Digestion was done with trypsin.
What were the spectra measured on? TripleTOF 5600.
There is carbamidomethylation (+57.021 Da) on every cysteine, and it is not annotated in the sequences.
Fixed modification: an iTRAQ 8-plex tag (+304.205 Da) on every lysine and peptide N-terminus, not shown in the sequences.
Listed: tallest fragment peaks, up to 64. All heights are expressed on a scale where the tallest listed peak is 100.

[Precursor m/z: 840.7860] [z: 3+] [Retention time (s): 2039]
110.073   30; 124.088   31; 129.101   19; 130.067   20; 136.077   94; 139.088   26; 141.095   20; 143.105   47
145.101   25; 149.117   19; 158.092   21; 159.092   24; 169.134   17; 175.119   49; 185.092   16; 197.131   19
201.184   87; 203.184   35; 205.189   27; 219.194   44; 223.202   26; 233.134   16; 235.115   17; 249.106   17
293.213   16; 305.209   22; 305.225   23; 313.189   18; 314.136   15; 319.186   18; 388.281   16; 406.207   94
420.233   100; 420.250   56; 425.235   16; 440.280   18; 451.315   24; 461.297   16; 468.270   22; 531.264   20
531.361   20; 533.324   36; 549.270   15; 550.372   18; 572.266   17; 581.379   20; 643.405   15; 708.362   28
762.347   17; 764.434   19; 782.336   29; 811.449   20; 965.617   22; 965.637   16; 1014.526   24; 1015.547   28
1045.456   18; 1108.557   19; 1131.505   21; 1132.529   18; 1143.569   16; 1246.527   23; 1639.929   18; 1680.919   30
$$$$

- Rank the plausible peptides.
  DLKPVLDSYVFNDGSSR [99%]

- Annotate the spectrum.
    136.077 imm. Y
  158.092 y1-NH3
  175.119 y1
  406.207 y4
  420.233 b1
  425.235 internal PVLD
  533.324 b2
  581.379 b5^2
  782.336 y7
  965.617 b3
  1131.505 y10
  1246.527 y11
  1639.929 b9